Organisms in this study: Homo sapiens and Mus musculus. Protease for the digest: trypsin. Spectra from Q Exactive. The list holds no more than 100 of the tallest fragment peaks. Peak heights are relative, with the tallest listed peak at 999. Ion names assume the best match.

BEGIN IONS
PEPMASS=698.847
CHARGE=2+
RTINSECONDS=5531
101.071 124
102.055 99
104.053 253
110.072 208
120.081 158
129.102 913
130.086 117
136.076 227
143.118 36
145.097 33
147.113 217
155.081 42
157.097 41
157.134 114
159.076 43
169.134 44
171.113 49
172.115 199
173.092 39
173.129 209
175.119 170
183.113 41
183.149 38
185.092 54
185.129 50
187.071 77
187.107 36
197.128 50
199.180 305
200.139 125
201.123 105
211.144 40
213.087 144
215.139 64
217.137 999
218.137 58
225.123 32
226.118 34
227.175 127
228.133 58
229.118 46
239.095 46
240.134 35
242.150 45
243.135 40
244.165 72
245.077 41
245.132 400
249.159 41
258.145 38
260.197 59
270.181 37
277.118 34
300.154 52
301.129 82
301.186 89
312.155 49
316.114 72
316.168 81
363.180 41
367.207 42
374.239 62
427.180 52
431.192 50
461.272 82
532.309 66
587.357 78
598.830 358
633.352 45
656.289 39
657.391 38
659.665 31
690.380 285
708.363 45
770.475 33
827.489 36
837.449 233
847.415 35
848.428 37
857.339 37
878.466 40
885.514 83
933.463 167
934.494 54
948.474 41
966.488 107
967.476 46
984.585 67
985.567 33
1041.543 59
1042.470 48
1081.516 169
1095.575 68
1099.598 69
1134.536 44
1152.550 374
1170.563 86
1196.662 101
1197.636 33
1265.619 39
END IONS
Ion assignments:
102.055,imm E
104.053,imm M
120.081,imm F
129.102,y1-H2O
130.086,y1-NH3
147.113,y1
217.137,a2
245.132,b2
260.197,y2
300.154,internal-LAD
316.114,internal-ADE
316.168,b3
374.239,y3
431.192,b4
461.272,y4
532.309,y5
633.352,y6
690.380,y7
837.449,y8
948.474,y9-H2O
966.488,y9
1081.516,y10
1134.536,y11-H2O
1152.550,y11
Putative peptide: MLADEFGTASNIK
How sure: 0.90
Modified residues: none
Backbone bonds with an ion: 11 of 12
Measured neutral mass: 1395.679 Da
Order not fixed by the main ion series: M1-L2